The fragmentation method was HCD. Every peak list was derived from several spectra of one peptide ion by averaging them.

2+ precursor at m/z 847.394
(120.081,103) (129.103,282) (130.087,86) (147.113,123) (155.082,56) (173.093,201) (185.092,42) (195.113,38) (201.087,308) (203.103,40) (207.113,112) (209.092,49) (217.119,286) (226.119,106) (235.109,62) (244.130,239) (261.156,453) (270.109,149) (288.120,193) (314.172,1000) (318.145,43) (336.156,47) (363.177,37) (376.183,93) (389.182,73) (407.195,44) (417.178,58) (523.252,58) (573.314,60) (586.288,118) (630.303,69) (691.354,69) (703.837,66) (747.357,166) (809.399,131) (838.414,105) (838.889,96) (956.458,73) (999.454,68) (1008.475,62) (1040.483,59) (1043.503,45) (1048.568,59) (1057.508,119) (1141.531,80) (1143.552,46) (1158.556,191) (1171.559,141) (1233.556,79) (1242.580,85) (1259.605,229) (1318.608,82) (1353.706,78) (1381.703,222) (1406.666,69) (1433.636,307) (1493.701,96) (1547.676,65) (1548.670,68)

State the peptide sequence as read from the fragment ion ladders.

The neutral mass of the precursor (m/z 847.394, 2+) is 1692.773 Da.

The y series goes from the C-terminus, and its starting value is water plus a proton (19.018):
y1 147.113: +128.095 = K
y2 261.156: +114.043 = N
y3 376.183: +115.027 = D
y4 523.252: +147.069 = F
y 956.458: +433.206 = a gap, not read here
y 1057.508: +101.050 = T
y 1158.556: +101.048 = T
y 1259.605: +101.049 = T
y 1406.666: +147.061 = F
y 1493.701: +87.035 = S
Whole peptide (MH+) minus the last y ion: 200.08 = perhaps A + E, or C + P (order unknown)

Stepping through the b ions from the N-terminus, beginning from a proton (1.007):
b2 201.087: +200.080 = perhaps A + E, or C + P (order unknown)
b3 288.120: +87.033 = S
b 1008.475: +720.355 = a gap, not read here
b 1318.608: +310.133 = perhaps F + Y (order unknown)
b 1433.636: +115.028 = D
b 1547.676: +114.040 = N
Spacing between the final b ion and MH+ minus water: 128.09 = K

Across the two ladders, b 1008.475 to the complement of y 956.458: 270.14 = perhaps N + R (order unknown)
Across the two ladders, b 1008.475 to the complement of y 523.252: 163.06 = Y

These singly charged ions give only part of the sequence: [200.080]SFTTT[270.14]YFDNK.

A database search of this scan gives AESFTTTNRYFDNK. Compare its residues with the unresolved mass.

AE accounts for the 200.080 gap (calc. 200.080).
NR accounts for the 270.14 gap (calc. 270.144).
Total: 1692.774 Da calculated, 1692.773 Da from the precursor.

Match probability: 99%
Fragment annotation: imm F 120.081; y1-H2O 129.103; y1-NH3 130.087; y1 147.113; a2 173.093; internal TT-H2O 185.092; b2 201.087; internal TT 203.103; internal SF-CO 207.113; internal SF 235.109; y2-NH3 244.130; y2 261.156; b3-H2O 270.109; b3 288.120; internal SFT-H2O 318.145; internal SFT 336.156; y3 376.183; b4-H2O 417.178; y4 523.252; y10 2+ 630.303; y11 2+ 703.837; y12 2+ 747.357; parent-NH3 2+ 838.889; y7 956.458; b9 1008.475; y8-NH3 1040.483; y8 1057.508; y9-NH3 1141.531; y9 1158.556; y10-NH3 1242.580; y10 1259.605; b11 1318.608; y11 1406.666; b12 1433.636; y12 1493.701; b13 1547.676; b13 iso1 1548.670